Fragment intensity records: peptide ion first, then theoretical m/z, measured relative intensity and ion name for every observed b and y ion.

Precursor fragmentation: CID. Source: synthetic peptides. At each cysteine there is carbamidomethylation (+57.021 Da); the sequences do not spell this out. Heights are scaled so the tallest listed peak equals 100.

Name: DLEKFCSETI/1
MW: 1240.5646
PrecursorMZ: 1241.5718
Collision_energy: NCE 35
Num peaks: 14
358.16 3 b3
362.19 1 y3
449.22 1 y4
486.26 12 b4
609.25 3 y5
633.32 55 b5
756.32 14 y6
793.35 52 b6
880.39 25 b7
884.42 63 y7
1009.43 100 b8
1013.46 34 y8
1110.48 97 b9
1126.54 62 y9

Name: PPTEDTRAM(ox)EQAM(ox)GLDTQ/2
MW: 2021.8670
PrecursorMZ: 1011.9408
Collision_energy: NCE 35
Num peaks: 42
296.16 1 b3
363.15 1 y3
425.20 3 b4
476.24 1 y4
508.23 1 b9++
533.26 2 y5
540.23 34 b5
572.75 1 b10++
636.78 1 b11++
641.28 1 b6
672.30 2 b12++
680.29 3 y6
742.33 2 y13++
745.82 3 b13++
751.33 4 y7
774.33 2 b14++
797.38 5 b7
799.84 5 y14++
830.87 11 b15++
864.36 1 y15++
868.42 3 b8
879.39 11 y8
888.38 100 b16++
914.89 1 y16++
963.41 4 y17++
1015.45 1 b9
1144.49 9 b10
1155.47 1 y10
1226.50 2 y11
1272.55 9 b11
1343.59 8 b12
1382.60 1 y12
1483.65 24 y13
1490.62 4 b13
1547.65 1 b14
1598.68 3 y14
1660.73 1 b15
1727.72 1 y15
1775.76 1 b16
1828.77 1 y16
1876.81 1 b17
1925.82 1 y17

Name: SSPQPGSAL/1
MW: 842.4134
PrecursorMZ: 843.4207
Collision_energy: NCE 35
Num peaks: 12
272.12 1 b3
290.17 1 y3
347.19 1 y4
400.18 1 b4
444.25 100 y5
497.24 1 b5
554.26 2 b6
572.30 1 y6
641.29 10 b7
669.36 95 y7
712.33 27 b8
756.39 1 y8

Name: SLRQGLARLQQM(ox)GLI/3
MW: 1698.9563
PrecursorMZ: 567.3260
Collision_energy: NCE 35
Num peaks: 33
201.12 1 b2
243.15 1 b4++
245.19 1 y2
271.66 1 b5++
302.21 1 y3
328.20 1 b6++
357.22 1 b3
363.72 1 b7++
441.77 2 b8++
449.24 1 y4
485.28 1 b4
487.78 1 y8++
498.31 2 b9++
523.29 1 y9++
542.30 1 b5
562.34 1 b10++
577.30 1 y5
579.84 1 y10++
608.35 1 y11++
626.37 3 b11++
655.39 1 b6
672.38 1 y12++
699.89 3 b12++
705.36 1 y6
726.43 1 b7
728.40 61 b13++
750.43 1 y13++
784.94 100 b14++
818.44 1 y7
882.53 1 b8
974.55 1 y8
995.61 1 b9
1045.58 1 y9

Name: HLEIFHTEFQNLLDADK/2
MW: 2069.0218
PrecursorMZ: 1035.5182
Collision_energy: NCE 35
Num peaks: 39
333.18 25 y3
380.19 13 b3
448.20 15 y4
458.74 1 y8++
493.28 32 b4
504.25 1 b8++
532.27 2 y9++
561.29 20 y5
596.80 1 y10++
640.35 56 b5
647.32 1 y11++
674.37 22 y6
698.84 19 b11++
755.38 41 b12++
777.40 51 b6
788.41 31 y7
811.92 11 b13++
845.93 1 y14++
869.43 64 b14++
878.45 20 b7
904.95 45 b15++
910.45 38 y15++
916.47 14 y8
1007.49 46 b8
1063.54 46 y9
1154.56 19 b9
1192.58 37 y10
1282.62 37 b10
1293.63 89 y11
1396.66 16 b11
1430.69 100 y12
1509.75 26 b12
1577.76 71 y13
1622.83 51 b13
1690.84 27 y14
1737.86 42 b14
1808.90 7 b15
1819.89 28 y15
1923.92 3 b16

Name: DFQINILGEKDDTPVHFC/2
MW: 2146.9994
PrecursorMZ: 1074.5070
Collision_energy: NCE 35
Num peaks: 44
326.12 7 y2
391.16 15 b3
463.18 45 y3
504.25 12 b4
562.24 3 y4
579.81 1 b10++
618.29 13 b5
624.27 1 y10++
637.32 1 b11++
652.78 3 y11++
659.30 59 y5
694.84 1 b12++
709.32 2 y12++
731.37 45 b6
745.36 2 b13++
760.34 67 y6
765.87 3 y13++
822.89 18 y14++
843.42 5 b15++
844.46 25 b7
875.37 21 y7
879.43 20 y15++
901.48 6 b8
911.95 97 b16++
943.46 12 y16++
985.49 95 b17++
990.40 31 y8
1016.99 77 y17++
1030.52 17 b9
1118.49 35 y9
1158.62 2 b10
1247.54 15 y10
1273.64 28 b11
1304.56 100 y11
1388.67 69 b12
1417.64 70 y12
1489.72 35 b13
1530.73 14 y13
1586.77 1 b14
1644.77 20 y14
1685.84 26 b15
1757.85 5 y15
1822.90 7 b16
1885.91 1 y16

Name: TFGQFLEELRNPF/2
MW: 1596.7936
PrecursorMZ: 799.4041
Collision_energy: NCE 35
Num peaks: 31
249.12 4 b2
263.14 48 y2
306.14 2 b3
377.18 26 y3
388.21 1 y6++
434.20 7 b4
452.73 1 y7++
509.27 1 y8++
533.28 85 y4
581.27 9 b5
582.81 3 y9++
611.32 6 b10++
646.37 44 y5
646.84 44 y10++
668.34 24 b11++
675.35 19 y11++
694.36 14 b6
716.86 29 b12++
748.88 4 y12++
775.41 42 y6
823.40 9 b7
904.45 58 y7
952.44 13 b8
1017.54 44 y8
1065.53 27 b9
1164.60 36 y9
1221.63 77 b10
1292.66 2 y10
1335.67 100 b11
1349.68 15 y11
1496.75 1 y12

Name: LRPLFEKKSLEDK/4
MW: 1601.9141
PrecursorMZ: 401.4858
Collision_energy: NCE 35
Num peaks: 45
147.11 11 y1
184.13 1 b3++
196.09 1 y3++
240.47 7 y6+++
252.64 2 y4++
262.14 18 y2
270.19 15 b2
283.17 3 y7+++
296.15 1 y5++
314.20 17 b5++
326.18 2 y8+++
338.21 3 b8+++
360.20 4 y6++
367.23 8 b9+++
367.25 8 b3
375.20 24 y9+++
378.72 8 b6++
391.18 13 y3
404.92 1 b10+++
412.90 1 y10+++
424.25 16 y7++
442.77 2 b7++
445.25 19 y11+++
447.93 7 b11+++
480.33 100 b4
486.28 91 b12+++
488.77 24 y8++
497.28 21 y12+++
504.27 6 y4
506.82 34 b8++
550.33 6 b9++
562.30 57 y9++
591.30 11 y5
606.88 3 b10++
618.85 3 y10++
627.40 12 b5
667.37 1 y11++
671.40 6 b11++
719.39 6 y6
745.42 1 y12++
756.44 7 b6
847.49 1 y7
884.54 4 b7
976.53 1 y8
1012.63 1 b8

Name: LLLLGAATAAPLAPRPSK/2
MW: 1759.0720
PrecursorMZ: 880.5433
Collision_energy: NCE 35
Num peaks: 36
331.20 2 y3
340.26 5 b3
453.34 2 b4
487.30 1 y4
504.30 1 y10++
510.36 2 b5
581.40 6 b6
584.35 35 y5
625.86 3 y13++
652.44 8 b7
654.38 8 y14++
655.39 17 y6
710.92 17 y15++
715.45 1 b15++
753.49 6 b8
767.46 19 y16++
768.47 6 y7
807.49 9 b17++
824.00 2 y17++
824.52 11 b9
865.53 100 y8
895.56 10 b10
936.56 57 y9
992.61 1 b11
1007.60 32 y10
1105.70 3 b12
1108.65 38 y11
1176.74 3 b13
1179.68 26 y12
1250.72 8 y13
1273.79 1 b14
1307.74 21 y14
1420.83 4 y15
1429.89 3 b15
1533.91 1 y16
1613.97 1 b17

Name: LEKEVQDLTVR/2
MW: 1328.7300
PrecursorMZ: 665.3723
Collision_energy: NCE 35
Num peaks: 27
243.13 3 b2
274.19 3 y2
300.17 1 b5++
302.18 1 y5++
364.20 1 b6++
366.21 1 y6++
371.23 5 b3
375.24 10 y3
478.26 1 b8++
480.26 1 y8++
488.32 31 y4
500.27 24 b4
528.78 1 b9++
544.31 100 y9++
578.32 1 b10++
599.34 19 b5
603.35 18 y5
608.83 14 y10++
727.40 4 b6
731.40 35 y6
830.47 47 y7
842.43 19 b7
955.51 6 b8
959.52 57 y8
1056.56 2 b9
1087.61 10 y9
1155.63 5 b10

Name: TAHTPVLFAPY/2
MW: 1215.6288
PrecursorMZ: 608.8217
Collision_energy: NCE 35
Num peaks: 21
182.08 1 y1
279.13 61 y2
304.16 1 b6++
310.15 1 b3
350.17 25 y3
360.71 1 b7++
411.20 1 b4
434.24 1 b8++
469.76 3 b9++
497.24 4 y4
508.25 3 b5
518.28 9 b10++
522.78 1 y9++
558.30 1 y10++
720.40 7 b7
806.44 3 y7
867.47 40 b8
907.49 1 y8
938.51 100 b9
1035.56 1 b10
1044.55 1 y9